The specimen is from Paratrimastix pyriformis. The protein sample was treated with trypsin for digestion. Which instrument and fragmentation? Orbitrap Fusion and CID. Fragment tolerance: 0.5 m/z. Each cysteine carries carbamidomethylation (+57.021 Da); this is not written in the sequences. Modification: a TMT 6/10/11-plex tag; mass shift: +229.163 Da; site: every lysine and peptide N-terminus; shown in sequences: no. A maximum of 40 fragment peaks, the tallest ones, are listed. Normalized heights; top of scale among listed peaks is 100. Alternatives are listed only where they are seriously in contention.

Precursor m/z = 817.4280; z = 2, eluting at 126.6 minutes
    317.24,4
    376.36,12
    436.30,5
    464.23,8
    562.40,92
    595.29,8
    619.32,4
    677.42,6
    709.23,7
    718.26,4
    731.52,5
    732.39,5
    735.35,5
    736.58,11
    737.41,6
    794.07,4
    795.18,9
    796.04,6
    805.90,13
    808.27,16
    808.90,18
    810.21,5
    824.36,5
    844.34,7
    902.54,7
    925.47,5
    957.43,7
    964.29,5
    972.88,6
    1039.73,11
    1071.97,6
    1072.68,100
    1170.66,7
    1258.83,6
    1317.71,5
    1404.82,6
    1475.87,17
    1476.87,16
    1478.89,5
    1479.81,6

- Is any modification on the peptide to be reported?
  No modification to report.

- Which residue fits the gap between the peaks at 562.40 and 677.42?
  The gap amounts to 115.02; the matching residue is aspartate (D) at residue mass 115.03.

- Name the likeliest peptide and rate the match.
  {"SFMNTFDWK": "very strong"}

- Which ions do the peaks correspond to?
  y(1)	376.36
y(2)	562.40
y(3)	677.42
y(4)	824.36
y(5)	925.47
y(6)	1039.73
y(7)	1170.66
y(8)	1317.71
b(1)	317.24
b(2)	464.23
b(3)	595.29
b(4)	709.23
b(6)	957.43
b(7)	1072.68
b(8)	1258.83
a(2)	436.30
prec-H2O 2+	808.27